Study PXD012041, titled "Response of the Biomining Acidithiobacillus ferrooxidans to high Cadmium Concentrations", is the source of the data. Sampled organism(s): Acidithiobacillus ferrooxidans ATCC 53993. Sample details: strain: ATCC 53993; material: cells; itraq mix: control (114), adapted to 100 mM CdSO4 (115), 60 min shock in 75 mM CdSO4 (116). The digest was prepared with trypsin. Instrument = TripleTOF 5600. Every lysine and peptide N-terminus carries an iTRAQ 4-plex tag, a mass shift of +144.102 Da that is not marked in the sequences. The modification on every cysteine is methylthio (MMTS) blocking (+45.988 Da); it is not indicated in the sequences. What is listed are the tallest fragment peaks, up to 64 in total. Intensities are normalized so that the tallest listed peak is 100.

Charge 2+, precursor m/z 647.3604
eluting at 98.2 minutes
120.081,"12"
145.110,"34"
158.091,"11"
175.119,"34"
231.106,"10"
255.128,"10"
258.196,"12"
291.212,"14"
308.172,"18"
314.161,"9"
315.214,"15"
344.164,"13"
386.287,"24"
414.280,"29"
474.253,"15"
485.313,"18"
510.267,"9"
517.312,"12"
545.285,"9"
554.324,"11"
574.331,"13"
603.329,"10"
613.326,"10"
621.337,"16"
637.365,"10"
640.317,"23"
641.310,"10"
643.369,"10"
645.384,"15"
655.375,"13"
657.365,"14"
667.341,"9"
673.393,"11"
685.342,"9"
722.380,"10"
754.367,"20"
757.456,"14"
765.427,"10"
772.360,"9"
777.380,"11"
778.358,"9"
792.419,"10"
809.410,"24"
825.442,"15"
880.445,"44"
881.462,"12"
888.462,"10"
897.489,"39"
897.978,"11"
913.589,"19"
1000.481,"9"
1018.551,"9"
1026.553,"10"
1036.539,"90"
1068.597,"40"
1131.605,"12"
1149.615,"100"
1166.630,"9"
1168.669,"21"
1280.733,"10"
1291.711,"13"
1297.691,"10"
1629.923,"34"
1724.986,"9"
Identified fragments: y1 +R 175.119; y5 621.337; y6 +T 722.380; y7 +S 809.410; y8 +A 880.445; y10 +GV 1036.539; b1 +L 258.196; b2 +G 315.214; b3 +V 414.280; b4 +A 485.313; b6 +ST 673.393; y1-NH3 158.091; y5-H2O 603.329; y10-H2O 1018.551; y10-NH3^2+ 510.267; a3 386.287; immonium F 120.081; whole tag 145.110
Leading candidate: LGVASTFLADR [almost certain, 99%]
Modifications: only the fixed ones; Chemical formula: C55[13C]3H96N15[15N]O17; Theoretical neutral mass: 1292.7210 Da; Matched intensity: 36%; Bond coverage: 7 of 10; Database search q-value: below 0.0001; Protein match: Sulfite reductase [NADPH] flavoprotein alpha-component (DN052_11835, A0A2W1K3P6); Position in protein: 409-419; Protein's organism: Acidithiobacillus ferrooxidans; Measured neutral mass: 1292.706 Da; Residues whose order the peaks leave open: F7-D10